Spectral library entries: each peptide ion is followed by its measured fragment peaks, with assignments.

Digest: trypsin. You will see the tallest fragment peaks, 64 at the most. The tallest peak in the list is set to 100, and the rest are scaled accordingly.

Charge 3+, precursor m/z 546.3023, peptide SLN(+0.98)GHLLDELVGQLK
<peaks>
102.0536 [2] immonium E
110.0710 [11] immonium H
120.0804 [6]
129.1011 [9] y1-H2O+
130.0830 [4]
136.0759 [2]
143.1174 [2]
147.1128 [10] y1+
157.1135 [2]
164.0819 [1]
166.0859 [2]
171.1128 [2]
173.1283 [100] a2+
186.0868 [5] int. GQ
197.1275 [1]
201.1234 [12] b2+
215.1396 [2]
223.1553 [1]
227.8736 [1]
245.0777 [2] int. DE
260.1972 [9] y2+
264.1074 [1]
282.1197 [8]
285.1544 [5] int. VGQ
310.1145 [21] int. N(+0.98)GH
395.2054 [6]
413.1505 [4]
423.1989 [15] int. LN(+0.98)GH
445.2782 [26] y4+
482.2380 [2]
501.2912 [3]
536.2842 [9]
544.3442 [20] y5+
651.3153 [8]
657.4301 [7] y6+
780.3470 [9]
786.4747 [7] y7+
851.4316 [4] b8+
891.5036 [4]
893.4374 [13]
901.4981 [17] y8+
980.4675 [12] b9+
992.5092 [4]
1014.5820 [26] y9+
1049.5332 [4]
1093.5564 [3] b10+
1127.6664 [15] y10+
1264.7278 [5] y11+
1321.7496 [4] y12+
1418.7609 [8] y13-H2O+
1436.7739 [25] y13+
</peaks>
Conf.: 0.98

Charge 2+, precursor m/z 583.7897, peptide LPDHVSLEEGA
<peaks>
102.0552 [42] immonium E
110.0711 [39] immonium H
120.0793 [23]
127.0864 [26]
129.0975 [88]
130.0735 [17]
147.0856 [100]
156.1021 [26]
157.1200 [10]
159.0876 [8]
166.0612 [7]
169.0843 [22]
171.1141 [9]
175.1022 [31]
183.1348 [8]
185.1417 [18]
187.0938 [17]
199.1026 [10]
201.1208 [19]
201.1387 [14]
213.1162 [11]
215.1212 [11]
229.1208 [16]
244.1379 [8]
251.1492 [11]
258.1105 [28] y3-H2O+
260.1182 [9]
271.1442 [15]
298.1142 [7]
350.1452 [10] int. PDH
449.2141 [16] int. PDHV
463.2300 [14] b4+
513.2838 [41]
518.2352 [8]
529.3004 [13]
534.3049 [18] a5+
536.2430 [9] int. PDHVS
562.3012 [24] b5+
609.3364 [20]
621.3363 [8] a6+
631.3209 [23] b6-H2O+
649.3314 [30] b6+
708.4048 [19]
734.4226 [11] a7+
739.3810 [7]
744.4035 [15] b7-H2O+
760.3671 [8]
762.4157 [22] b7+
778.3726 [24]
837.4435 [27]
863.4684 [15] a8+
873.4486 [8] b8-H2O+
891.4583 [48] b8+
907.4302 [18]
915.5266 [14]
953.5070 [10]
965.5046 [46]
982.5251 [8]
992.5073 [7] a9+
1020.5001 [19] b9+
1052.5870 [18]
1095.6133 [6]
1131.5846 [15]
1147.6490 [11]
</peaks>
Conf.: 0.99